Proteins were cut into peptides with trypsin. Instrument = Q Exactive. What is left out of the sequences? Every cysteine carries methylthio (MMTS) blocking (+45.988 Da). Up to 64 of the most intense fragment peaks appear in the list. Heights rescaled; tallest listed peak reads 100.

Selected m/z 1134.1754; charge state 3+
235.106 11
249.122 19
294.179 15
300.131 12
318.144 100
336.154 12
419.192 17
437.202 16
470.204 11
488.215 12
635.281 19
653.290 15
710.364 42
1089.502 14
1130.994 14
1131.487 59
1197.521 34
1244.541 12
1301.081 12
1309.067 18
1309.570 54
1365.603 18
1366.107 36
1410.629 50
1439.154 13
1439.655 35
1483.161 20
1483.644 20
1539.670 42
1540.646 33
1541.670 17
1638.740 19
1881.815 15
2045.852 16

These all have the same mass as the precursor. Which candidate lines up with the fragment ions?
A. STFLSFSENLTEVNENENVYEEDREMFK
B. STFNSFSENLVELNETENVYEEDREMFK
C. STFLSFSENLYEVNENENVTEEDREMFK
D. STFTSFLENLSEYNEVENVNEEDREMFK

D.

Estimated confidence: high, 99%
Fragment ions: 294.179: y2 | 710.364: y5 | 1197.521: y9 | 1410.629: y11 | 1539.670: y12 | 1638.740: y13 | 1881.815: y15 | 1130.994: y18^2+ | 1244.541: y20^2+ | 1309.067: y21^2+ | 1365.603: y22^2+ | 1439.154: y23^2+ | 336.154: b3 | 437.202: b4 | 318.144: b3-18 | 419.192: b4-18 | 653.290: b6-18 | 235.106: internal SF | 249.122: internal TF | 1309.570: y21^2+ 13C | 1366.107: y22^2+ 13C | 1439.655: y23^2+ 13C